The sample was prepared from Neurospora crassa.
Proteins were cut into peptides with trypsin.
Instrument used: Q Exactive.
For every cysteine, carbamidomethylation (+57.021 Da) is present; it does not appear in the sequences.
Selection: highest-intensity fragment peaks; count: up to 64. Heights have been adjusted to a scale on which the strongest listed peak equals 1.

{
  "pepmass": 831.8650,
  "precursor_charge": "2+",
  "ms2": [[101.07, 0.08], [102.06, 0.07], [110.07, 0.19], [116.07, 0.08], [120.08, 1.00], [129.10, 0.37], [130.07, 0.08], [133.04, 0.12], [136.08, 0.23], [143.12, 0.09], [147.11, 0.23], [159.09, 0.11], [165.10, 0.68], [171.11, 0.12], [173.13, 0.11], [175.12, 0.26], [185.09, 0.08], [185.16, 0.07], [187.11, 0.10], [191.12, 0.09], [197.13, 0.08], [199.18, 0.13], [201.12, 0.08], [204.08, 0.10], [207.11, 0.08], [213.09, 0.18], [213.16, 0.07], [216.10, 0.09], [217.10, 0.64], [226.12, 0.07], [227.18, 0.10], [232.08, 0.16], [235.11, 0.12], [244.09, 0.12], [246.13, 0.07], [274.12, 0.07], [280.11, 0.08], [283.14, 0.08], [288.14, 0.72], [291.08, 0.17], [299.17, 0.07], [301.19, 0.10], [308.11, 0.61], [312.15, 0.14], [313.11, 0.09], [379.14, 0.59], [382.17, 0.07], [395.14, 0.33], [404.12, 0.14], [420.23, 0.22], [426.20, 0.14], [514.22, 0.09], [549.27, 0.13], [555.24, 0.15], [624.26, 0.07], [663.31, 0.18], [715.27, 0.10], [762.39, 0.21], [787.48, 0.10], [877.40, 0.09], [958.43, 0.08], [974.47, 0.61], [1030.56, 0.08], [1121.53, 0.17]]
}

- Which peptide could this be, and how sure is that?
  FCAYFPDVNECIK 99%

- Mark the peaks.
  147.11: y1 +K; 420.23: y3 +CI; 549.27: y4 +E; 663.31: y5 +N; 762.39: y6 +V; 877.40: y7 +D; 974.47: y8 +P; 1121.53: y9 +F; 308.11: b2 +FC; 379.14: b3 +A; 129.10: y1-H2O; 280.11: a2; 312.15: int(PDV); 395.14: int(CAY); 404.12: int(NEC); 426.20: int(PDVN); 555.24: int(PDVNE); 715.27: int(PDVNEC); 102.06: imm(E); 120.08: imm(F); 133.04: imm(C(cam)); 136.08: imm(Y)

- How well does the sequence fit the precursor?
  -3.8 ppm, based on a calculated m/z of 831.8682.

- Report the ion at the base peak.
  The signal at m/z 120.08 corresponds to imm(F), namely the immonium ion of phenylalanine.

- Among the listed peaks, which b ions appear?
  b2 and b3.

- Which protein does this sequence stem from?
  Amphiphysin-like lipid raft protein (amph-1, Q7S814), residues 121 to 133.